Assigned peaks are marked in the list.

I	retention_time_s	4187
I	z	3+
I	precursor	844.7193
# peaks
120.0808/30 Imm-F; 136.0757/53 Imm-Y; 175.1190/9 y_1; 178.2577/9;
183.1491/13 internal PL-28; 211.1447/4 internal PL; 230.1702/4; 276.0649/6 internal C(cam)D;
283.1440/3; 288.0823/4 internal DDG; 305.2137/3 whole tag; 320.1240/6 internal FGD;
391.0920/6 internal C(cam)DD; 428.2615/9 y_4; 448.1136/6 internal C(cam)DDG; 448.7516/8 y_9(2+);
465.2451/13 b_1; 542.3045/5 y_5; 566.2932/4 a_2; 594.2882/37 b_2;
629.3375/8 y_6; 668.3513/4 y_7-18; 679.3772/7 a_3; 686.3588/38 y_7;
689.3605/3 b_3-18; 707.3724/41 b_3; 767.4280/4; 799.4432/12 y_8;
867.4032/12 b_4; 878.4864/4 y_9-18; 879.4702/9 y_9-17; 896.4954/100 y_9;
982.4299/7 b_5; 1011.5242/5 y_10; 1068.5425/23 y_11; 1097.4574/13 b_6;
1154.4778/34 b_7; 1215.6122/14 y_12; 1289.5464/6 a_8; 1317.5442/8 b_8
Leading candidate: (tmtpro)-C(cam)ELC(cam)DDGYFGDPLGSNGPVR (confidence 0.99)
Modifications: a TMTpro tag on the N-terminus, carbamidomethylation on C1 and carbamidomethylation on C4
Chemical formula: C101[13C]7H163N27[15N]2O37S2
Intensity explained: 96%
Backbone bonds with an ion: 17 of 19
From protein: Laminin subunit gamma-1 (Lamc1, P02468)
Position in protein: 802-821
Taxon: Mus musculus
Neutral mass: 2531.136 Da

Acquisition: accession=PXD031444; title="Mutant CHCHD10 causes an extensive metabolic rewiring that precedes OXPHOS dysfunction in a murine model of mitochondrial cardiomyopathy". Organism of origin: Mus musculus. Sample conditions: material: heart. The peptides result from digestion with trypsin. Tandem mass spectra were obtained on Orbitrap Fusion Lumos by means of HCD fragmentation.